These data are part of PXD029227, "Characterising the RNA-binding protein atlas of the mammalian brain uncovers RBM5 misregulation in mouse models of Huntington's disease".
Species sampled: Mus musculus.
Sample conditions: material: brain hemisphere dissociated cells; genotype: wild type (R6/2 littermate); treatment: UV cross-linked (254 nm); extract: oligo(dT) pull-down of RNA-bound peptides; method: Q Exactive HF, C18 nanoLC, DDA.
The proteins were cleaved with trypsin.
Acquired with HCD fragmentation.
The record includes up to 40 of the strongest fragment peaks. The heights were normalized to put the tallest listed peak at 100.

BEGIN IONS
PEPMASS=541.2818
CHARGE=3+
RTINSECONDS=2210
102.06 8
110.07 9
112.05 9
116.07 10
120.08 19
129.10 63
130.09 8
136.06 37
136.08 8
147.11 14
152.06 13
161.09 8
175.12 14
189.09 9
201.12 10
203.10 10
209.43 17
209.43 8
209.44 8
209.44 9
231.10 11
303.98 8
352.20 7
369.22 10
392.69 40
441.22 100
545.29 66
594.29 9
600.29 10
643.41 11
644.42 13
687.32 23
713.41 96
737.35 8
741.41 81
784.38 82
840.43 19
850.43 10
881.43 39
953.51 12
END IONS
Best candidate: RLMSGPVPPSAC(+57.02)PPR
Confidence in the match: 99%
Formula: C69H116N22O19S2 | Calculated mass: 1620.8229 Da | Cleavages seen: 7 of 14 | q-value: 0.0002 | Protein: ELAV-like protein 4 (Elavl4, Q61701) | Residues: 263-277 | Organism: Mus musculus | Order not fixed by the main ion series: R1-G5, P6-V7, A11-C12
Annotation: 175.12 (y1) | 369.22 (y3) | 600.29 (y5) | 687.32 (y6) | 784.38 (y7) | 392.69 (y7(2+)) | 881.43 (y8) | 441.22 (y8(2+)) | 545.29 (b5) | 741.41 (b7) | 352.20 (y3-NH3) | 713.41 (a7)